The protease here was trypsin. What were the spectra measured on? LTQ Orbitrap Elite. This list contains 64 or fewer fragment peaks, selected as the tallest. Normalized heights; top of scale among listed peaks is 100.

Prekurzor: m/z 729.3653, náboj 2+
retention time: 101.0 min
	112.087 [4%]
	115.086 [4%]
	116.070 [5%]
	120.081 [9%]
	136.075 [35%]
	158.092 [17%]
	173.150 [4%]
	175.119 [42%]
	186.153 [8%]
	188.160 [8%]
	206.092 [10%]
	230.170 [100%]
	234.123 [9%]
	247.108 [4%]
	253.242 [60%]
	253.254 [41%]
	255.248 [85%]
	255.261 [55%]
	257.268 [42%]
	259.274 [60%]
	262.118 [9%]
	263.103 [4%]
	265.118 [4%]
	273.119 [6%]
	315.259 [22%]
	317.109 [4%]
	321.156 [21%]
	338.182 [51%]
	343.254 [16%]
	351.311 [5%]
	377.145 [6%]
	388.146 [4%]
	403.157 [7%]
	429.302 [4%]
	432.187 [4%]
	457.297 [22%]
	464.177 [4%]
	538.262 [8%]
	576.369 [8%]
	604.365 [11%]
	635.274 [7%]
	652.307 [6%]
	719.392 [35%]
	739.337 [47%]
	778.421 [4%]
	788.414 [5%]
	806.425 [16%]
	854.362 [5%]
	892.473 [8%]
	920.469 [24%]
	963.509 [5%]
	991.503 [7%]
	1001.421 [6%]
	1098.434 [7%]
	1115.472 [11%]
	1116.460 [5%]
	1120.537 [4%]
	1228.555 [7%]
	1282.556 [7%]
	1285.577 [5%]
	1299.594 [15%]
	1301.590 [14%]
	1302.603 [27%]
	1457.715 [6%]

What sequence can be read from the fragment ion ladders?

In neutral form, the 2+ precursor at m/z 729.3653 has a mass of 1456.716 Da.

Series: y; read from: C-terminus; start: water plus a proton (19.018):
y1 175.119: +156.101 = R
y2 338.182: +163.063 = Y
y4 538.262: +200.080 = maybe A + E; order not shown
y5 652.307: +114.045 = N
y6 739.337: +87.030 = S
y7 854.362: +115.025 = D
y9 1115.472: +261.110 = maybe F + N; order not shown
Step from the final y ion to the whole peptide (MH+): 342.25 = L/I with the terminal +229.16

Take a proton (1.007) as the start and read the b series from the N-terminus:
b1 343.254: +342.247 = L/I with the terminal +229.16
b2 457.297: +114.043 = N
b3 604.365: +147.068 = F
b4 719.392: +115.027 = D
b5 806.425: +87.033 = S
b6 920.469: +114.044 = N
b7 991.503: +71.034 = A
b8 1120.537: +129.034 = E
Whole peptide (MH+, less water) minus the last b ion: 319.18 = maybe R + Y; order not shown

Match: (tmt)-LNFDSNAEYR, calculated mass 1456.715 Da. Note that the steps do not separate L from I.

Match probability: 0.99
Annotated peaks: 112.087 -> immonium R-NH3, 120.081 -> immonium F, 136.075 -> immonium Y, 158.092 -> y1-NH3+, 175.119 -> y1+, 230.170 -> whole tag, 234.123 -> internal NF-CO, 262.118 -> internal NF, 263.103 -> internal FD, 273.119 -> internal SNA, 315.259 -> a1+, 317.109 -> internal DSN, 321.156 -> y2-NH3+, 338.182 -> y2+, 343.254 -> b1+, 377.145 -> internal NFD, 388.146 -> internal DSNA, 429.302 -> a2+, 457.297 -> b2+, 464.177 -> internal NFDS, 538.262 -> y4+, 576.369 -> a3+, 604.365 -> b3+, 635.274 -> y5-NH3+, 652.307 -> y5+, 719.392 -> b4+, 739.337 -> y6+, 788.414 -> b5-H2O+, 806.425 -> b5+, 854.362 -> y7+, 892.473 -> a6+, 920.469 -> b6+, 963.509 -> a7+, 991.503 -> b7+, 1115.472 -> y9+, 1120.537 -> b8+, 1457.715 -> p+